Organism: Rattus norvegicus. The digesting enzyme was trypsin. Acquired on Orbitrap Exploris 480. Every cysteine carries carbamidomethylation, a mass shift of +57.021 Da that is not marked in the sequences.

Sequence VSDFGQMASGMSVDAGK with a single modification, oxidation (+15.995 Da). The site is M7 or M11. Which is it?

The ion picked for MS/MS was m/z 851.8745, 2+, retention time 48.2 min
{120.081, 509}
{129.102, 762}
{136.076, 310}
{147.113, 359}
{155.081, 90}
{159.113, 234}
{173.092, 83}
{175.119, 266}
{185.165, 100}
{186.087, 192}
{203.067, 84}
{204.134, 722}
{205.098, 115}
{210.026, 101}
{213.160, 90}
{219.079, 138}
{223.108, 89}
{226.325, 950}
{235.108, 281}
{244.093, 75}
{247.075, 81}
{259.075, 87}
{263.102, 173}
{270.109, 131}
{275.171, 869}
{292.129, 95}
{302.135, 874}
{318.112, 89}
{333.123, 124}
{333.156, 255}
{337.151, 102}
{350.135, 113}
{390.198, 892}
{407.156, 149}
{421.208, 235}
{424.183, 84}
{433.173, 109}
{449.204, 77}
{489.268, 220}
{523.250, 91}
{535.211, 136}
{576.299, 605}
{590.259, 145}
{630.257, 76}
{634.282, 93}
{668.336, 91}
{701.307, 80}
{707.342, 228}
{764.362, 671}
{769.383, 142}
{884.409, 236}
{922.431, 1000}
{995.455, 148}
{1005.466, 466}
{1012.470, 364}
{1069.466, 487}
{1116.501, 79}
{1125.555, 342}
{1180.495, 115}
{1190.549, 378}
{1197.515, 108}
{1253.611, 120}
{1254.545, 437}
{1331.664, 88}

Answer: M7 (VSDFGQM(ox)ASGMSVDAGK). y(7) at 707.342, y(8) at 764.362 and y(10) at 922.431 can be matched with the modification on M7, but not with it on M11.

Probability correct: 0.99
Assigned peaks: imm(F) (120.081), y(1)-18 (129.102), y(1) (147.113), a(2) (159.113), int(GQ) (186.087), int(SD) (203.067), y(2) (204.134), int(FG) (205.098), int(M(ox)A) (219.079), int(DF-28) (235.108), int(DAG) (244.093), int(DF) (263.102), y(3) (275.171), b(3) (302.135), int(GQM(ox)) (333.123), int(FGQ) (333.156), int(SDF) (350.135), y(4) (390.198), int(SDFG) (407.156), a(4) (421.208), int(MSVD) (433.173), b(4) (449.204), y(5) (489.268), y(6) (576.299), y(12)-18(2+) (590.259), b(6) (634.282), y(14)(2+) (701.307), y(7) (707.342), y(8) (764.362), y(10) (922.431), y(11)-64 (1005.466), y(11) (1069.466), y(12)-17 (1180.495), y(13)-64 (1190.549), y(12) (1197.515), y(13) (1254.545)